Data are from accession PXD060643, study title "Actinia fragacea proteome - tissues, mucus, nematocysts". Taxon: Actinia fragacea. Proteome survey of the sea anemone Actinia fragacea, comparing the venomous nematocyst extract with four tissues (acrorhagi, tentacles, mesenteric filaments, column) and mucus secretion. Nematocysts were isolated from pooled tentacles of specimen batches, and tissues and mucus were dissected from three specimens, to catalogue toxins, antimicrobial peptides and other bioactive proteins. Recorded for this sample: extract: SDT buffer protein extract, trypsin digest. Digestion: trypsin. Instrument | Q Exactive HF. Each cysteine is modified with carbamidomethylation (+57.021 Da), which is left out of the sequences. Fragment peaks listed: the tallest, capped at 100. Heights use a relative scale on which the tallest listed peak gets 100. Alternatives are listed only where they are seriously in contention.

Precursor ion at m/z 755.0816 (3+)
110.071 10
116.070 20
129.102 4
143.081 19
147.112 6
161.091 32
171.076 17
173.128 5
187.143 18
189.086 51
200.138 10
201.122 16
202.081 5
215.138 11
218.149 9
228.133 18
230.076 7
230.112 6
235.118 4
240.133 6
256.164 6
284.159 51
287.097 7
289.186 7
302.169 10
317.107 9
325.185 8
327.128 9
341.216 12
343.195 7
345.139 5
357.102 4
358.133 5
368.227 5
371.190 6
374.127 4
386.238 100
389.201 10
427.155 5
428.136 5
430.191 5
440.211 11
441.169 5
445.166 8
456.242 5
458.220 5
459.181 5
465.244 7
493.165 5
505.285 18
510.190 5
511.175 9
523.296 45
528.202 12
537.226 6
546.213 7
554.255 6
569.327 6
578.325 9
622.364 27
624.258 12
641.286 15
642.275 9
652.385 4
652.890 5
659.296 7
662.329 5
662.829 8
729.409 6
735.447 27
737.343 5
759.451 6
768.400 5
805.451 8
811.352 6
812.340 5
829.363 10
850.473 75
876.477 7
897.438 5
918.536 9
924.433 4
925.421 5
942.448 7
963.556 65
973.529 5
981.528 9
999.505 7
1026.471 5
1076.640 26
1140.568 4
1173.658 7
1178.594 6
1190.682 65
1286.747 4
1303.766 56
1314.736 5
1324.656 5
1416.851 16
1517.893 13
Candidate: STISNDGATIINLLDIVHPAAK
How sure: 99%
Modified residues: none
Calculated monoisotopic mass: 2262.2220 Da
Bonds covered: 17 of 21
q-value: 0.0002
Protein: T-complex protein 1 subunit eta (LOC116302200, A0A6P8IK41)
Neutral mass: 2262.223 Da
Order taken from the database: S1-T2, N5-A8
What each peak is:
m/z 386.238: y4
m/z 850.473: y8
m/z 963.556: y9
m/z 1190.682: y11
m/z 1303.766: y12
m/z 284.159: b3-H2O
m/z 189.086: b2
m/z 523.296: y5
m/z 161.091: a2
m/z 622.364: y6
m/z 735.447: y7
m/z 1076.640: y10
m/z 143.081: AA internal
m/z 228.133: IN internal
m/z 187.143: TI-CO internal
m/z 171.076: b2-H2O
m/z 201.122: y2-NH3
m/z 1416.851: y13
m/z 1517.893: y14
m/z 341.216: IIN internal
m/z 215.138: TI internal
m/z 302.169: b3
m/z 110.071: immonium H
m/z 200.138: y2-H2O
m/z 829.363: b9-H2O
m/z 389.201: b4
m/z 317.107: SND internal
m/z 218.149: y2
m/z 981.528: y19(2+)
m/z 465.244: DIVH internal
m/z 942.448: b10-H2O
m/z 343.195: GATI internal
m/z 1173.658: y11-NH3
m/z 289.186: y3
m/z 230.076: ND internal
m/z 287.097: NDG internal
m/z 371.190: b4-H2O
m/z 147.112: y1
m/z 230.112: GAT internal
m/z 240.133: PAA internal
m/z 759.451: y14(2+)
m/z 430.191: ISND internal
m/z 202.081: SN internal
m/z 456.242: NLLD internal
m/z 652.890: y12(2+) iso1
m/z 358.133: NDGA internal
m/z 368.227: y7(2+)
m/z 345.139: DGAT internal
m/z 129.102: y1-H2O
m/z 1286.747: y12-NH3
m/z 235.118: HP internal
m/z 652.385: y12(2+)
m/z 374.127: SNDG internal